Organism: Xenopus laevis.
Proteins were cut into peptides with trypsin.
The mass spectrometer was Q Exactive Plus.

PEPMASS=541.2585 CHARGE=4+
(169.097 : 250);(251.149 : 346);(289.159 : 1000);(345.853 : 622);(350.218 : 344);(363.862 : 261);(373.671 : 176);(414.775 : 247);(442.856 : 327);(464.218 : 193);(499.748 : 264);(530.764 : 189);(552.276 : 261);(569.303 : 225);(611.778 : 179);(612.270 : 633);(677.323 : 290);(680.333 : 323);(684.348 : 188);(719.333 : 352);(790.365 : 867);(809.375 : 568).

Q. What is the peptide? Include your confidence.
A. IHVSDQEIQNAHASLDDNR (99%)

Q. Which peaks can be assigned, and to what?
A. y2 = 289.16, y6 = 719.33, y7 = 790.37, y8^2 = 464.22, y12^2 = 677.32, b2 = 251.15, b3 = 350.22, b5 = 552.28, b6 = 680.33, b7 = 809.38, y11-18^2 = 611.78, y11-17^2 = 612.27